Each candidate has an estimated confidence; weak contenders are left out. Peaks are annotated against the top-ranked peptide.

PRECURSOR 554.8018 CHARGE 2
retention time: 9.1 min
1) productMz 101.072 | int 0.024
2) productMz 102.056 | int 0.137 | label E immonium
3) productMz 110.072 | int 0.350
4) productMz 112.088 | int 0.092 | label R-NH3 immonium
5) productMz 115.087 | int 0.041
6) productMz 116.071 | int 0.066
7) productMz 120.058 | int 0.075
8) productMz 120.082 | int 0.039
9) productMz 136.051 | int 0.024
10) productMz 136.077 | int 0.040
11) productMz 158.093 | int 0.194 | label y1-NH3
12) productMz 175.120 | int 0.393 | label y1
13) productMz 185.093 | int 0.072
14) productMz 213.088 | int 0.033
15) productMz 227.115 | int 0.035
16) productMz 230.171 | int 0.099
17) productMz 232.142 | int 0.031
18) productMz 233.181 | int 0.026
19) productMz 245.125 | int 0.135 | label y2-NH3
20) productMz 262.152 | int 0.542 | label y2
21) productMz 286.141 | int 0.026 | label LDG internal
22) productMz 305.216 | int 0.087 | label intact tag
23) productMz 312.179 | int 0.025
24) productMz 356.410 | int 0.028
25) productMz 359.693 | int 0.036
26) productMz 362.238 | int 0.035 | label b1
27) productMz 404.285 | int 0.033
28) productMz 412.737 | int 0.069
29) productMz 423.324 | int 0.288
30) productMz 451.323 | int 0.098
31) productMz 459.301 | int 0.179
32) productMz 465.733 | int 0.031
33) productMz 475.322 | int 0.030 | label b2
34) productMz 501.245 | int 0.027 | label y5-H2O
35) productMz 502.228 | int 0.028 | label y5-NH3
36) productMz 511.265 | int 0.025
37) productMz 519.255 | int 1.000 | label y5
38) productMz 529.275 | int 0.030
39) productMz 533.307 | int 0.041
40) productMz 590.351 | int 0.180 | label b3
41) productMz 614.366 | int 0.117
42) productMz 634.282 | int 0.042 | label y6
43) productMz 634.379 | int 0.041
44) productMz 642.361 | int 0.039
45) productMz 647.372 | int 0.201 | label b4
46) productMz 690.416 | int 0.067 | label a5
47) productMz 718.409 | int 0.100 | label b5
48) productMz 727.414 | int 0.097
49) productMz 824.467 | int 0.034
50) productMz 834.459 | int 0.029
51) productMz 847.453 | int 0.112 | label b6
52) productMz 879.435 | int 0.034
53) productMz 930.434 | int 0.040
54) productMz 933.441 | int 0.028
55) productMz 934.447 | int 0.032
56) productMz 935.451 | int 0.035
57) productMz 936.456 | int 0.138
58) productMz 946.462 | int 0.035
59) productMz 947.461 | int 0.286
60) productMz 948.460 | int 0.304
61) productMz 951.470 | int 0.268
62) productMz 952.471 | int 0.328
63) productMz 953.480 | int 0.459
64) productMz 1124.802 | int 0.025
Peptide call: [+304.2071]-GLDGAESR (confidence 99%)
Molecular formula: C39[13C]7H78N12[15N]2O17
Error: +4.1 ppm
Bonds covered: 7 of 7
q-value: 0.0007
Protein: E3 ubiquitin-protein ligase RNF213 (Rnf213, E9Q555)
Protein's organism: Mus musculus
Observed mass: 1107.589 Da

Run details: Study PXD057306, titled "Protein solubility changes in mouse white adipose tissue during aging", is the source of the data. The sample was obtained from Mus musculus. Recorded for this sample: run type: fraction series; material: white adipose tissue; fraction: basic pH reverse phase fraction 12. The protease used was trypsin. Spectra from Q Exactive HF, fragmentation method HCD.